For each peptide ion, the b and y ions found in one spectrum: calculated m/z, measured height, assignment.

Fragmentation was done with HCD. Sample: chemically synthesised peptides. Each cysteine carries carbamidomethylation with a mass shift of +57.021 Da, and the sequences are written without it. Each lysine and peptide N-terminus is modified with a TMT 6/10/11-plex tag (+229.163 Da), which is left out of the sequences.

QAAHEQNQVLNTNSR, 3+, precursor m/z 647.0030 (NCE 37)
[
175.119;9 "y1"
262.151;4 "y2"
319.185;66 "b4++"
358.229;11 "b1"
376.194;6 "y3"
383.706;58 "b5++"
429.266;28 "b2"
447.735;44 "b6++"
477.242;14 "y4"
500.303;100 "b3"
504.757;54 "b7++"
568.786;52 "b8++"
587.302;6 "y10++"
591.284;40 "y5"
618.320;11 "b9++"
637.362;40 "b4"
674.862;2 "b10++"
704.369;84 "y6"
720.353;2 "y12++"
731.884;1 "b11++"
766.405;25 "b5"
803.437;49 "y7"
894.463;6 "b6"
931.496;23 "y8"
1008.506;5 "b7"
1045.538;32 "y9"
1173.597;16 "y10"
1302.640;7 "y11"
]

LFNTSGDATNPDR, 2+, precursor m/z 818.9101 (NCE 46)
[
175.119;100 "y1"
290.146;2 "y2"
343.254;55 "b1"
387.199;19 "y3"
490.323;23 "b2"
501.242;6 "y4"
602.289;4 "y5"
604.366;21 "b3"
673.326;29 "y6"
705.413;8 "b4"
792.445;2 "b5"
845.375;2 "y8"
849.467;3 "b6"
932.407;2 "y9"
964.494;20 "b7"
1035.531;2 "b8"
]

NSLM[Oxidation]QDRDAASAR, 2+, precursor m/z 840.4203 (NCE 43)
[
175.119;80 "y1"
246.156;8 "y2"
333.188;8 "y3"
344.213;32 "b1"
373.699;13 "y7++"
404.225;9 "y4"
431.245;48 "b2"
475.262;100 "y5"
544.329;33 "b3"
590.289;31 "y6"
746.390;21 "y7"
]

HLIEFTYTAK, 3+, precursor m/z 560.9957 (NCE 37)
[
184.118;2 "b1++"
240.660;7 "b2++"
274.684;1 "y3++"
297.202;15 "b3++"
361.724;56 "b4++"
367.229;56 "b1"
376.276;69 "y1"
435.258;13 "b5++"
447.313;89 "y2"
480.313;85 "b2"
485.782;4 "b6++"
548.361;100 "y3"
593.397;55 "b3"
711.424;42 "y4"
722.440;75 "b4"
812.472;16 "y5"
869.508;18 "b5"
959.540;3 "y6"
970.556;8 "b6"
]

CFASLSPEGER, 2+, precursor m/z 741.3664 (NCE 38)
[
175.119;100 "y1"
361.183;100 "y3"
390.201;87 "b1"
490.226;4 "y4"
537.269;42 "b2"
587.278;35 "y5"
608.306;48 "b3"
674.310;24 "y6"
695.338;81 "b4"
787.394;11 "y7"
808.422;47 "b5"
874.427;27 "y8"
895.455;50 "b6"
945.464;30 "y9"
1092.532;36 "y10"
1121.550;12 "b8"
]

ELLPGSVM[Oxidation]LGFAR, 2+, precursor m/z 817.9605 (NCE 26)
[
175.119;7 "y1"
359.213;22 "b1"
450.246;2 "y4"
472.297;31 "b2"
525.774;3 "y10++"
563.330;1 "y5"
585.381;100 "b3"
682.434;2 "b4"
710.365;1 "y6"
739.455;1 "b5"
826.487;2 "b6"
925.556;3 "b7"
1050.540;61 "y10"
1072.591;2 "b8"
1163.624;10 "y11"
1185.675;2 "b9"
1276.708;7 "y12"
1460.802;2 "b12"
]